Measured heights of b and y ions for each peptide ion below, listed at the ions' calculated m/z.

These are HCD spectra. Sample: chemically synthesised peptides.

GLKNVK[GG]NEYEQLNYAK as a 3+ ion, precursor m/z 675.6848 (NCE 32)
147.113	56	y1
171.113	10	b2
218.150	42	y2
299.208	8	b3
381.213	39	y3
413.251	42	b4
495.256	53	y4
512.319	63	b5
608.340	60	y5
645.328	18	b10^2
736.399	80	y6
754.457	31	b6
865.441	100	y7
868.500	11	b7
997.543	14	b8
1028.505	71	y8
1157.547	20	y9
1271.590	23	y10

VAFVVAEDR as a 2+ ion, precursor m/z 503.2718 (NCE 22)
171.113	62	b2
318.181	50	b3
417.250	50	b4
418.219	62	y7^2
419.188	25	y3
490.226	50	y4
516.318	25	b5
589.294	100	y5
688.362	75	y6
835.431	75	y7
906.468	12	y8

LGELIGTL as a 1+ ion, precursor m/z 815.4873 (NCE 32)
132.102	1	y1
171.113	13	b2
233.150	6	y2
290.171	3	y3
300.155	100	b3
403.255	4	y4
413.239	75	b4
516.339	2	y5
526.324	9	b5
583.345	2	b6
684.393	3	b7

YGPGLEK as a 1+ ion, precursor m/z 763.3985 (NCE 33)
147.113	7	y1
276.155	18	y2
375.166	16	b4
389.239	13	y3
446.261	10	y4
488.250	16	b5
543.314	100	y5
600.335	41	y6
617.293	15	b6

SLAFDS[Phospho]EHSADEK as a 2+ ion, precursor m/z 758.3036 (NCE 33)
147.113	28	y1
201.123	100	b2
272.160	55	b3
276.155	46	y2
391.182	7	y3
462.219	9	y4
549.251	30	y5
622.727	8	y10^2
658.246	10	y11^2
686.310	23	y6
815.353	7	y7
1240.452	5	b11
1244.447	6	y10

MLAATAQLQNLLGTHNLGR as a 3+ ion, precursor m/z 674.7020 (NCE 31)
175.119	6	y1
232.140	14	y2
245.132	77	b2
298.667	2	y5^2
316.169	52	b3
345.224	8	y3
349.191	1	y6^2
377.701	5	y7^2
387.206	8	b4
434.243	6	y8^2
459.267	15	y4
488.254	2	b5
547.807	8	y10^2
559.291	1	b6
596.326	23	y5
611.836	11	y11^2
668.378	29	y12^2
687.349	1	b7
697.374	18	y6
732.408	20	y13^2
754.395	100	y7
767.926	24	y14^2
818.450	32	y15^2
853.968	24	y16^2
867.480	70	y8
889.487	50	y17^2
946.029	4	y18^2
980.564	25	y9
1094.607	47	y10
1222.665	36	y11
1335.749	23	y12
1463.808	8	y13

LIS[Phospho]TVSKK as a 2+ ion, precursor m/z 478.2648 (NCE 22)
147.113	19	y1
227.175	45	b2
275.208	4	y2
362.240	10	y3
365.181	15	y6^2
394.174	10	b3
421.723	19	y7^2
461.308	6	y4
562.356	13	y5
594.290	2	b5
681.322	2	b6
729.354	100	y6
809.417	5	b7
842.438	7	y7

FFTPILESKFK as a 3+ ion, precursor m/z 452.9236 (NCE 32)
147.113	17	y1
255.158	7	y4^2
294.181	42	y2
295.144	39	b2
376.221	6	y6^2
396.192	18	b3
422.276	11	y3
432.763	6	y7^2
481.289	86	y8^2
493.245	6	b4
509.308	48	y4
531.813	24	y9^2
606.329	8	b5
638.351	60	y5
719.413	2	b6
751.435	100	y6
864.519	32	y7
961.572	20	y8

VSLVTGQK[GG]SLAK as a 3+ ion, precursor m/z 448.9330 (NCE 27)
147.113	17	y1
187.108	37	b2
218.150	19	y2
300.192	25	b3
330.706	3	y5^2
331.234	7	y3
394.735	6	y6^2
399.260	5	b4
418.266	26	y4
423.246	16	y7^2
473.769	84	y8^2
500.308	2	b5
523.304	60	y9^2
557.329	2	b6
579.846	26	y10^2
623.362	47	y11^2
660.404	28	y5
685.388	1	b7
788.462	12	y6
845.484	57	y7
946.532	100	y8
1045.600	22	y9

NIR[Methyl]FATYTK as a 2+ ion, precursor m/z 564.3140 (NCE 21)
147.113	67	y1
248.160	73	y2
398.251	6	b3
411.224	20	y3
491.261	38	b8^2
512.271	16	y4
616.357	18	b5
717.404	32	b6
730.377	15	y6
880.468	87	b7
981.515	100	b8